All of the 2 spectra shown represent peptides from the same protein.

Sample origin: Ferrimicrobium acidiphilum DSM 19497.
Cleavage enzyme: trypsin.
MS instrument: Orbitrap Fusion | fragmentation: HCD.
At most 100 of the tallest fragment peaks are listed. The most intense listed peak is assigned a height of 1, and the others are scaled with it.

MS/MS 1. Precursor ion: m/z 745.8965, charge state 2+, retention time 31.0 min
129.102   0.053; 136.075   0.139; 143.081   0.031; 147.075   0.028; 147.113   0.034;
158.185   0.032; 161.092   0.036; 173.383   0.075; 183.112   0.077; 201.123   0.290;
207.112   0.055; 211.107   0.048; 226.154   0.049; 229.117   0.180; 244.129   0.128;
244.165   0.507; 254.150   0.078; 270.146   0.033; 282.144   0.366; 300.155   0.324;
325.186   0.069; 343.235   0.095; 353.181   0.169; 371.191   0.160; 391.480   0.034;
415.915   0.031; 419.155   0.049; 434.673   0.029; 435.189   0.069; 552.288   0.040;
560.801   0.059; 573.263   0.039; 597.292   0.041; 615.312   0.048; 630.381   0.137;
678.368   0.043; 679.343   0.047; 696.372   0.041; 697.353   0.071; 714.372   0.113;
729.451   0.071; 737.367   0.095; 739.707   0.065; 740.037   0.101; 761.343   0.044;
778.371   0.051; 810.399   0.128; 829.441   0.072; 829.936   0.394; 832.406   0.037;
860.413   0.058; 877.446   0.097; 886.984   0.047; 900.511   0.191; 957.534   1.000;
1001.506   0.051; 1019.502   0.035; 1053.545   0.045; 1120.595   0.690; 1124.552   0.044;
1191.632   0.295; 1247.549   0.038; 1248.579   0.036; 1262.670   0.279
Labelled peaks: [(147.113, "y1 +K"), (244.165, "y2 +P"), (343.235, "y3 +V"), (630.381, "y6 +SSL"), (729.451, "y7 +V"), (900.511, "y9 +GN"), (957.534, "y10 +G"), (1120.595, "y11 +Y"), (560.801, "y11 2+"), (1191.632, "y12 +A"), (1262.670, "y13 +A"), (229.117, "b2 +EV"), (300.155, "b3 +A"), (371.191, "b4 +A"), (129.102, "y1-H2O"), (226.154, "y2-H2O"), (552.288, "y11-NH3 2+"), (211.107, "b2-H2O"), (282.144, "b3-H2O"), (353.181, "b4-H2O"), (573.263, "b6-H2O"), (201.123, "a2"), (143.081, "int(AA)"), (136.075, "imm. Y")]
Potential peptides:
1. EVAAYGGNVSSLVPK	secure, 99%

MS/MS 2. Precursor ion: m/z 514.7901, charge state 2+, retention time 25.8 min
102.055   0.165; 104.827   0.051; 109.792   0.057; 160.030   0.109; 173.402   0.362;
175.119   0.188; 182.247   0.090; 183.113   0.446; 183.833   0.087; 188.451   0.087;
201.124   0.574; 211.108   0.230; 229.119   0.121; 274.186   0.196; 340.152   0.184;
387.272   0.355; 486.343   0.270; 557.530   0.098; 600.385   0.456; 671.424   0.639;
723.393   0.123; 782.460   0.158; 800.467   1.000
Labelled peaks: [(175.119, "y1 +R"), (274.186, "y2 +V"), (387.272, "y3 +I"), (486.343, "y4 +V"), (600.385, "y5 +N"), (671.424, "y6 +A"), (800.467, "y7 +E"), (229.119, "b2 +EV"), (782.460, "y7-H2O"), (211.108, "b2-H2O"), (340.152, "b3-H2O"), (102.055, "a1"), (201.124, "a2")]
Potential peptides:
1. EVEANVIVR	secure, 99%

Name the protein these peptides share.
Phosphopantetheine adenylyltransferase (coaD, A0A0D8FVQ4).

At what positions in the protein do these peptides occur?
EVEANVIVR (80-88), EVAAYGGNVSSLVPK (133-147).

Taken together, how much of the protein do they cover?
The sequence coverage is 24 of 160 residues, equal to 15%.